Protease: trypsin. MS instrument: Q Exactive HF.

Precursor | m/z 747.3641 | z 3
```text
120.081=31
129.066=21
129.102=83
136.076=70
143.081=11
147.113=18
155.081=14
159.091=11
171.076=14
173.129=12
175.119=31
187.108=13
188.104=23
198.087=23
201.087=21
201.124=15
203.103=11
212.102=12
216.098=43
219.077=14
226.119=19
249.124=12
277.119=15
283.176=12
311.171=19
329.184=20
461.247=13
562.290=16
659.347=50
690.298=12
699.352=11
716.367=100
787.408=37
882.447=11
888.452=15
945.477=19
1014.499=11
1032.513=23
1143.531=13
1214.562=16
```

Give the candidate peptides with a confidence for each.
NTLQSTYTVAESGTAGPTGGATR (prob. 99%)

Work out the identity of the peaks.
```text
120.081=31 ?
129.066=21 int(AG)
129.102=83 ?
136.076=70 imm. Y
143.081=11 ?
147.113=18 ?
155.081=14 int(GP)
159.091=11 ?
171.076=14 ?
173.129=12 int(TV-CO)
175.119=31 y(1)
187.108=13 ?
188.104=23 a(2)
198.087=23 b(2)-H2O
201.087=21 int(AE)
201.124=15 int(TV)
203.103=11 ?
212.102=12 ?
216.098=43 b(2)
219.077=14 ?
226.119=19 int(AGP)
249.124=12 ?
277.119=15 ?
283.176=12 ?
311.171=19 b(3)-H2O
329.184=20 b(3)
461.247=13 y(5)
562.290=16 y(6)
659.347=50 y(7)
690.298=12 ?
699.352=11 ?
716.367=100 y(8)
787.408=37 y(9)
882.447=11 ?
888.452=15 y(10)
945.477=19 y(11)
1014.499=11 y(12)-H2O
1032.513=23 y(12)
1143.531=13 y(13)-H2O
1214.562=16 y(14)-H2O
```